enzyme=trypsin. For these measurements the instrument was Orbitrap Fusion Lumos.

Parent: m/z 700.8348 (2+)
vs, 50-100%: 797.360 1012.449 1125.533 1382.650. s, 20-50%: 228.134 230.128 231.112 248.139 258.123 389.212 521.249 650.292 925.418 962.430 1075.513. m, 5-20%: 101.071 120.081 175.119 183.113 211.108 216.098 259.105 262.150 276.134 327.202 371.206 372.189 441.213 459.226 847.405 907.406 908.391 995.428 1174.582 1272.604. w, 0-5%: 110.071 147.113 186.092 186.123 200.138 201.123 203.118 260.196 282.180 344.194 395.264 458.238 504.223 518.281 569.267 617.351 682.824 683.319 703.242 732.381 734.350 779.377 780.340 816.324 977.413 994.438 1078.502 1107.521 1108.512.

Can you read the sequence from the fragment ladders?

The precursor ion (m/z 700.8348, charge 2+) has a neutral mass of 1399.655 Da.

y series, read from the C-terminus, starting from water plus a proton (19.018):
y1 175.119: +156.101 = R
y2 262.150: +87.031 = S
y4 521.249: +259.099 = perhaps C(+57.02) + V, or M + Q (order unknown)
y5 650.292: +129.043 = E
y6 797.360: +147.068 = F
y7 925.418: +128.058 = Q
y8 1012.449: +87.031 = S
y9 1125.533: +113.084 = L/I
y10 1272.604: +147.071 = F
Spacing between the final y ion and MH+: 128.06 = Q

From these steps alone: QFLSQFE[gap 259.099]SR. L stands for leucine or isoleucine, which have the same mass.

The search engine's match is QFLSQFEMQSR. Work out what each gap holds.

MQ weighs 259.099, for the gap of 259.099.
The peptide's calculated mass is 1399.655 Da.

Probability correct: 99%
Peak annotations:
- 101.071: a1
- 120.081: immonium F
- 175.119: y1
- 183.113: LS-H2O internal
- 201.123: LS internal
- 216.098: SQ internal
- 248.139: a2
- 258.123: b2-H2O
- 259.105: b2-NH3
- 262.150: y2
- 276.134: b2
- 371.206: b3-H2O
- 372.189: b3-NH3
- 458.238: b4-H2O
- 459.226: b4-NH3
- 504.223: y4-NH3
- 521.249: y4
- 650.292: y5
- 734.350: b6-NH3
- 780.340: y6-NH3
- 797.360: y6
- 907.406: y7-H2O
- 908.391: y7-NH3
- 925.418: y7
- 994.438: b8-NH3
- 995.428: y8-NH3
- 1012.449: y8
- 1107.521: y9-H2O
- 1108.512: y9-NH3
- 1125.533: y9
- 1272.604: y10